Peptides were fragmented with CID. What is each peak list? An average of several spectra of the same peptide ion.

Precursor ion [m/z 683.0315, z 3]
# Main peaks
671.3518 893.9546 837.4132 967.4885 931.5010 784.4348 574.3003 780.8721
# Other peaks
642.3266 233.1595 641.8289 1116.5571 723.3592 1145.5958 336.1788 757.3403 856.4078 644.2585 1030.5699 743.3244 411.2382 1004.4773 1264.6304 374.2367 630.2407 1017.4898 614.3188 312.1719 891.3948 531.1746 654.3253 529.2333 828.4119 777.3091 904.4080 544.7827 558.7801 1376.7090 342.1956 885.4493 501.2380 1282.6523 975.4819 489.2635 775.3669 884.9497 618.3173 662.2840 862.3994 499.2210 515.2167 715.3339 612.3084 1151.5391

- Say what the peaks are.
  312.17 y2 +HR, 411.24 y3 +V, 574.30 y4 +Y, 671.35 y5 +P, 336.18 y5(2+), 784.43 y6 +L, 931.50 y7 +F, 1030.57 y8 +V, 1145.60 y9 +D, 1282.65 y10 +H, 641.83 y10(2+), 723.36 y11(2+) +Y, 780.87 y12(2+) +D, 837.41 y13(2+) +L, 893.95 y14(2+) +I, 967.49 y15(2+) +F, 374.24 b3 +LFI, 1017.49 b8, 1116.56 b9 +V, 558.78 b9(2+), 1376.71 b11 +FL, 654.33 y5-NH3, 1264.63 y10-H2O, 828.41 y13-H2O(2+), 884.95 y14-H2O(2+), 885.45 y14-NH3(2+), 233.16 a2, 342.20 internal-ILD, 489.26 internal-FILD, 499.22 internal-HDVF, 515.22 internal-YHDV, 529.23 internal-LDYH, 531.17 internal-DYHD, 642.33 y10(2+) M+1

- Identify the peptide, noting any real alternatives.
  LFILDYHDVFLPYVHR, probability 99%